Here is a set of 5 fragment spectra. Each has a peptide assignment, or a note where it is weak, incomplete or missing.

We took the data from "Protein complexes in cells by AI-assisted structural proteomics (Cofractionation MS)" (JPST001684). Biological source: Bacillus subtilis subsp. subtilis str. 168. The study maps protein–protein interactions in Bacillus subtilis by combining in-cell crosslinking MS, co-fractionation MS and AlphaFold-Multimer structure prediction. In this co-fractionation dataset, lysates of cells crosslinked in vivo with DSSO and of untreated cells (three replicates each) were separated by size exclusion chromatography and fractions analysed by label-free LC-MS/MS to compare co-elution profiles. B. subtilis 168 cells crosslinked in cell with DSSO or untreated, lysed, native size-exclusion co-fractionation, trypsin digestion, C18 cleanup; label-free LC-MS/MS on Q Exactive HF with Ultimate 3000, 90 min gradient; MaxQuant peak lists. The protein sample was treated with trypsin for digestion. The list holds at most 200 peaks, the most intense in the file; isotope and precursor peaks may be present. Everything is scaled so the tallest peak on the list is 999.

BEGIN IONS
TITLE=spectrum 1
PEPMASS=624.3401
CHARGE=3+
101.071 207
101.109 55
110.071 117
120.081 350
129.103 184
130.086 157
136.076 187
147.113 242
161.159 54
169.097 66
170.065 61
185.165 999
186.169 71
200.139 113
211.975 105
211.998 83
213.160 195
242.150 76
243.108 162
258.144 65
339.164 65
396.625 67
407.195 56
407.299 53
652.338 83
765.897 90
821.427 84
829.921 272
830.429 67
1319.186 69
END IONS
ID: VIQNIQQIVRE[Methyl]EMEK [very low, 15%]; else VIQNIQQIVREE[Methyl]MEK [very low, 15%]; else VIQNIQQIVR[Methyl]EEMEK [very low, 10%]
Measured neutral mass: 1869.998 Da
Identified fragments (top candidate):
101.07: imm Q
129.10: y_1-H2O+
130.09: y_1-NH3+
147.11: y_1+
185.17: a_2+
186.17: a_2+ isotope
213.16: b_2+
242.15: internal-IQ
243.11: internal-QN
258.14: y_2-H2O+
407.20: y_3+
652.34: y_10++
765.90: y_12++

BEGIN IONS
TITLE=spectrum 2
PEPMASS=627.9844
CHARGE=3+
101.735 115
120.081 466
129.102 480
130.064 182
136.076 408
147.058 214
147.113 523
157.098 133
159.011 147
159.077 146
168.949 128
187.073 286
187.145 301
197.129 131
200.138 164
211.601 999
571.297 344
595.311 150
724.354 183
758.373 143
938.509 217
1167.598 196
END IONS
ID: no reliable match
Measured neutral mass: 1880.931 Da

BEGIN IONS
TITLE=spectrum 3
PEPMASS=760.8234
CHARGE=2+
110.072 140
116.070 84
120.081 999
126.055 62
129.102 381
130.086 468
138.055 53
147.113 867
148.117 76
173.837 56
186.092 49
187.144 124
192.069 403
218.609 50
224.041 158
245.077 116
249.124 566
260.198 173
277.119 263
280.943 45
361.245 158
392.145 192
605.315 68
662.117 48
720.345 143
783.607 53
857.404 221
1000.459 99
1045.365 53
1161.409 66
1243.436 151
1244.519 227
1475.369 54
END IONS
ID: FEDEE[Methyl]HDEDTIK [high, 85%]
Modified residues: methylation on E5; Share of listed intensity explained: 80%; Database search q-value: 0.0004; Source protein: Polyribonucleotide nucleotidyltransferase (pnp, P50849); Measured neutral mass: 1519.632 Da; Residues the ladder does not order: F1-E2
Identified fragments:
110.07: imm H
120.08: imm F
129.10: y_1-H2O+
130.09: y_1-NH3+
147.11: y_1+
148.12: y_1+ isotope
245.08: internal-ED
249.12: a_2+
260.20: y_2+
277.12: b_2+
361.25: y_3+
392.15: b_3+
605.32: y_5+
720.35: y_6+
857.40: y_7+
1000.46: y_8+
1045.37: b_8+
1243.44: b_10-H2O+
1244.52: y_10+

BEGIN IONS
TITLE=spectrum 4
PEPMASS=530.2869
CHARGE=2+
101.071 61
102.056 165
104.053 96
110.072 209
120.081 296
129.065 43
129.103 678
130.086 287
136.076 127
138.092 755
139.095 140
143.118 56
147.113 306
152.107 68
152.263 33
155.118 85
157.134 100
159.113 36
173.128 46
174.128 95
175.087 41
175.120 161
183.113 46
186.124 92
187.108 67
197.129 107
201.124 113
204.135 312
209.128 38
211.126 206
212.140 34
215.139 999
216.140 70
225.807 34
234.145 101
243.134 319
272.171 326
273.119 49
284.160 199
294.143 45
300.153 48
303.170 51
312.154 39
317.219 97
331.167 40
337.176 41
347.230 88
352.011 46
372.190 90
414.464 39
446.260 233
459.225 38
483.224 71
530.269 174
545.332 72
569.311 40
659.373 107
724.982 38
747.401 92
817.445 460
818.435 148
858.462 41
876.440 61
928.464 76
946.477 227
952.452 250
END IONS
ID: no confident match
Measured neutral mass: 1058.559 Da

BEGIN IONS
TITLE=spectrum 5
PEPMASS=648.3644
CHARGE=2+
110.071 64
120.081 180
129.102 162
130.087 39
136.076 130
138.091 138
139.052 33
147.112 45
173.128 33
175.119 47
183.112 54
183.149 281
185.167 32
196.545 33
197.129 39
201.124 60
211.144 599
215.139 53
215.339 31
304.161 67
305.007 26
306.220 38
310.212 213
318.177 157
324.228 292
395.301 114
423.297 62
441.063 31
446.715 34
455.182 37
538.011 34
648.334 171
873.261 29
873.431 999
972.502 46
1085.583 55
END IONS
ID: LPLVPLTEDE[Methyl]R [low, 40%]; else LPLVPLTE[Methyl]DER [very low, 30%]; else LPLVPLTED[Methyl]ER [very low, 15%]
Source protein: 4-hydroxy-tetrahydrodipicolinate synthase (dapA, Q04796); Measured neutral mass: 1294.714 Da
Identified fragments (top candidate):
175.12: y_1+
183.15: a_2+
197.13: internal-VP
211.14: b_2+
215.14: internal-LT
306.22: b_3-H2O+
310.21: internal-PLV
318.18: y_2+
324.23: b_3+
395.30: a_4+
423.30: b_4+
873.43: y_7+
972.50: y_8+
1085.58: y_9+